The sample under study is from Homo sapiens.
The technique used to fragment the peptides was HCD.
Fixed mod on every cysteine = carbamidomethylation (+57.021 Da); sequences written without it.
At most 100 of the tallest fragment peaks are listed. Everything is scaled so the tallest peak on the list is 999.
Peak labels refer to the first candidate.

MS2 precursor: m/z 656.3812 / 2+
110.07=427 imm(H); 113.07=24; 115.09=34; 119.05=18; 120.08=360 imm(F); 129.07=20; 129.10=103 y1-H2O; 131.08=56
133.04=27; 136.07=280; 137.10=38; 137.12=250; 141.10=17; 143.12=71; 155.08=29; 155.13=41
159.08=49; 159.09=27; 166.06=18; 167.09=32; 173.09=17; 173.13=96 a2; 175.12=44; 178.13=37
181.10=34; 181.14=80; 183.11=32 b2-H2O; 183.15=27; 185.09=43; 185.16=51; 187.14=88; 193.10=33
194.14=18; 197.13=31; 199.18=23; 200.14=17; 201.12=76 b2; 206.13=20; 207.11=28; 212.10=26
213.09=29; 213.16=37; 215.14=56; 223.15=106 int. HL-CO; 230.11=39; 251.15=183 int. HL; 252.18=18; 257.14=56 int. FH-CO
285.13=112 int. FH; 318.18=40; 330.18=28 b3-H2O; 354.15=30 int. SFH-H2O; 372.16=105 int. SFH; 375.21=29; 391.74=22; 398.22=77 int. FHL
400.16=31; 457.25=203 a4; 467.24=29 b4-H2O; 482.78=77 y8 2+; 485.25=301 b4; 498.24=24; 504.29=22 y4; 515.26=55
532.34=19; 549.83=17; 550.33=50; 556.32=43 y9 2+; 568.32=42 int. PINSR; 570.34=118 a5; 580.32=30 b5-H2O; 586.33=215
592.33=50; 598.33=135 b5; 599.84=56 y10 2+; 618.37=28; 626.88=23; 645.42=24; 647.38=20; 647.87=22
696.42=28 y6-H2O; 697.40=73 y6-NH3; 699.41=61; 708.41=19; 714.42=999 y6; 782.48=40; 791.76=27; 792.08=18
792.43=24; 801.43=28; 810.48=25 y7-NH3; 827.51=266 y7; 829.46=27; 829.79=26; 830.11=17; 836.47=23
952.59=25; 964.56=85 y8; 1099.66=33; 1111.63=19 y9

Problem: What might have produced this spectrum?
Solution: ISFHLPINSRK (almost certain, 99%)